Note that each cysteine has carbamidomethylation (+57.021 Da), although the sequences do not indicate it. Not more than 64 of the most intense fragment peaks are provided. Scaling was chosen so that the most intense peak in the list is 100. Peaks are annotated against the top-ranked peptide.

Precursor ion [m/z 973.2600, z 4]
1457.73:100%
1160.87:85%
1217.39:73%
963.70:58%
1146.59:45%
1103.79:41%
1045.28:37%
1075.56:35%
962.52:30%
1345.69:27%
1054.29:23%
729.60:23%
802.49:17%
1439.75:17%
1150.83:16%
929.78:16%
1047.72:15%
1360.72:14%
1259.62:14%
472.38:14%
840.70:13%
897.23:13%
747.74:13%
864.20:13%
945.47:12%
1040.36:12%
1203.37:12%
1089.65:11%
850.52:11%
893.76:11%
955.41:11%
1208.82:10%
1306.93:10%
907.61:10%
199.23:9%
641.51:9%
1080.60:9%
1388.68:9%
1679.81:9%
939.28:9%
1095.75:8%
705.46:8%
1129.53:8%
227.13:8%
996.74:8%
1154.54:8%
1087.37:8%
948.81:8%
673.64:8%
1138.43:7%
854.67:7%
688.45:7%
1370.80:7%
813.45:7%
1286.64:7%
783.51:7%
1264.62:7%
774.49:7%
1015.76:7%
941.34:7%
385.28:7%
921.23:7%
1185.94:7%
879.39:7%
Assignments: 385.28 = y3 +PLR | 472.38 = y4 +S | 688.45 = y6 +TD | 802.49 = y7 +N | 962.52 = y8 +C | 1075.56 = y9 +L | 1146.59 = y10 +A | 1259.62 = y11 +I | 1360.72 = y12 +T | 1457.73 = y13 +P | 729.60 = y13^2 | 227.13 = b2 +LL | 641.51 = b6 | 1080.60 = b10 | 1345.69 = b12 +HQ | 673.64 = b12^2 | 893.76 = b16^2 | 1054.29 = b19^2 +ASY | 1103.79 = b20^2 +V | 1160.87 = b21^2 +N | 1217.39 = b22^2 +I | 939.28 = b26^3 | 945.47 = y8-NH3 | 1129.53 = y10-NH3 | 1439.75 = y13-H2O | 963.70 = b18-H2O^2 | 1045.28 = b19-H2O^2 | 199.23 = a2
Best hit: LLVVTDPRADHQPLTEASYVNIPTIALCNTDSPLR [almost certain, 99%]
Modifications: only the fixed ones | Formula: C170H277N47O55S | Calculated mass: 3889.0044 Da | Bond coverage: 18 of 34 | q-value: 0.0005 | Order not fixed by the main ion series: V3-D6, P7-D10, H11-Q12, P13-E16, A17-Y19, T30-D31, P33-R35

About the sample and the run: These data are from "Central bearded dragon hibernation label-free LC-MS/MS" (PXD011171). The sample was taken from Pogona vitticeps. Digestion: trypsin. The experiment used Orbitrap Fusion Lumos as its mass spectrometer. Fragment tolerance: 0.5 m/z.